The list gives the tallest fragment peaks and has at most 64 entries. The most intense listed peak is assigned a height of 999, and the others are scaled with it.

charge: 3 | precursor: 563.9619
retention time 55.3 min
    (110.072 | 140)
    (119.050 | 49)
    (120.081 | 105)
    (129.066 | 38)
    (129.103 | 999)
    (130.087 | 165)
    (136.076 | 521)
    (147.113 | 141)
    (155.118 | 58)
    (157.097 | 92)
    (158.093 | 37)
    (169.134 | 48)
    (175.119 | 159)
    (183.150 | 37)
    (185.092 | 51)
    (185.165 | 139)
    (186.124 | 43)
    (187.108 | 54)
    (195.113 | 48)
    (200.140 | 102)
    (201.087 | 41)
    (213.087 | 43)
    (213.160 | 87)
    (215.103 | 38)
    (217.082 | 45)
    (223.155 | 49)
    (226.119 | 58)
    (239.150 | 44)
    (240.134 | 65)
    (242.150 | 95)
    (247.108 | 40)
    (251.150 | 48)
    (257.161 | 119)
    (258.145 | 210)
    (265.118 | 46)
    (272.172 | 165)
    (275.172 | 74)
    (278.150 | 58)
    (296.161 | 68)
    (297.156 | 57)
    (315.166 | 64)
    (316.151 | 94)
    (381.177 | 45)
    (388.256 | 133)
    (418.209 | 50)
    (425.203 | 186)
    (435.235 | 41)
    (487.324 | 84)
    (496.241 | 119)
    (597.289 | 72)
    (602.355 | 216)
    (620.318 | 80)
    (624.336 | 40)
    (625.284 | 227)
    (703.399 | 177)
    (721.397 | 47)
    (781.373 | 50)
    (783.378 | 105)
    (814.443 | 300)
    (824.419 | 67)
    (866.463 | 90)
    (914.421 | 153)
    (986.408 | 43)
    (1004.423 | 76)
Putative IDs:
1. AKPPTEAEYTDVLQK	99%
Chemical formula: C75H120N18O26
Calculated mass: 1688.8621 Da
Precursor mass error: +1.0 ppm
Intensity explained: 55%
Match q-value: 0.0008
Measured neutral mass: 1688.864 Da
Order taken from the database: A1-K2, P3-E6, A7-E8
Fragment matches: 129.10 is y1-H2O, 136.08 is Y immonium, 625.28 is internal PPTEAE, 602.36 is y5, 258.15 is y2-NH3, 425.20 is internal PPTE, 703.40 is y6, 130.09 is y1-NH3, 147.11 is y1, 388.26 is y3, 257.16 is y2-H2O, 496.24 is internal PPTEA, 200.14 is b2, 316.15 is internal TDV, 866.46 is y7, 487.32 is y4, 275.17 is y2, 296.16 is internal PPT, 824.42 is b8, 278.15 is internal PPT-H2O, 624.34 is b6

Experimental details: The analysed material came from Mus musculus. AT2 cells isolated, proteins extracted by MPLEx, reduced, alkylated, trypsin digested, C18 desalted; nanoLC (70 cm C18) on Q Exactive HF-X, data-dependent HCD, label-free. Sample details: strain: C57BL/6J; material: isolated lung alveolar type 2 cells; genotype: wild type (WT/CreERT). Protease: trypsin. MS2 fragmentation method: HCD.